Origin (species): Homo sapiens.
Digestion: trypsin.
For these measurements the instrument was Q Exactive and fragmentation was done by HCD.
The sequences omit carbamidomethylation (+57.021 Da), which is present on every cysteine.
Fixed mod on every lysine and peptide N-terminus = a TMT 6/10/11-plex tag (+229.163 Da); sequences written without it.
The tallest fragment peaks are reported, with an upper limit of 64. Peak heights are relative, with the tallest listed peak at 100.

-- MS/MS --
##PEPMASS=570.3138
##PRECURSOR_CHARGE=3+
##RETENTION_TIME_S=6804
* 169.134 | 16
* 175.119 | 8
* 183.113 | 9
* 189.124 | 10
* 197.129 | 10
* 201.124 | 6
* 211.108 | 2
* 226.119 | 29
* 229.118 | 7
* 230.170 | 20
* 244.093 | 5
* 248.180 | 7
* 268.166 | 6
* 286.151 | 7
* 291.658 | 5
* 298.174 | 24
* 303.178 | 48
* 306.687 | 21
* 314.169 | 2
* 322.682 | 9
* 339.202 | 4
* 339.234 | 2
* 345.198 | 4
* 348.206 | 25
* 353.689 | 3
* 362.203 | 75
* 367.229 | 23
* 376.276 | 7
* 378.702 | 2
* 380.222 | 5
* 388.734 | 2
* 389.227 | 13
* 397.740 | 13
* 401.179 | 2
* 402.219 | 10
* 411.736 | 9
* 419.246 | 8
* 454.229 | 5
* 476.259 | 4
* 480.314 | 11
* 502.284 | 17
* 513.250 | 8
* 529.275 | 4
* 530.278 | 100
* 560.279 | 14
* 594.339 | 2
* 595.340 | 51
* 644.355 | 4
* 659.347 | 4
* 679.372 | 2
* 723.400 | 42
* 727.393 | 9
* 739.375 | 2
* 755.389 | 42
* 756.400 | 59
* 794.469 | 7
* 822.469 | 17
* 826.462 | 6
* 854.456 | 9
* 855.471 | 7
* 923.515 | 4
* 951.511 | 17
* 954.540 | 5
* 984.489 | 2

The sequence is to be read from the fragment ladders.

At charge 3+, a precursor m/z of 570.3138 gives a neutral mass of 1707.920 Da.

Take water plus a proton (19.018) as the start and read the y series from the C-terminus:
y1 175.119: +156.101 = R
y2 303.178: +128.059 = Q
y? 560.279: +257.101 = a gap, perhaps A + W, or C(+57.02) + P, or E + Q
y? 659.347: +99.068 = V
y? 756.400: +97.053 = P
y? 855.471: +99.071 = V
y? 954.540: +99.069 = V
Gap from the last y ion to MH+: 754.39 = an open gap

The b ions, taken from the N-terminus, build up from a proton (1.007):
b1 345.198: +344.191 = D with the terminal +229.16
b2 402.219: +57.021 = G
b3 530.278: +128.059 = Q
b5 755.389: +225.111 = a gap, perhaps P + Q
b6 854.456: +99.067 = V

The steps fix DGQ[gap 225.111]VVPV[gap 257.101]QR, where a mass stands for residues that they leave open.

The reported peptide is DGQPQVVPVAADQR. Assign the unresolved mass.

PQ weighs 225.111, for the gap of 225.111.
AAD weighs 257.101, for the gap of 257.101.
Its calculated mass is 1707.911 Da, and the precursor gives 1707.920.

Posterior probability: 0.90
Peak identities:
y1 +R 175.119
y2 +Q 303.178
y5 +AAD 560.279
y6 +V 659.347
y7 +P 756.400
y7(2+) 378.702
y8 +V 855.471
y9 +V 954.540
b1 +D 345.198
b2 +G 402.219
b3 +Q 530.278
b5 +PQ 755.389
b6 +V 854.456
y2-NH3 286.151
y3-NH3 401.179
y7-NH3 739.375
b3-NH3 513.250
a3 502.284
a5 727.393
a6 826.462
internal PVA 268.166
internal PVAA 339.202
internal PVAAD 454.229
intact tag 230.170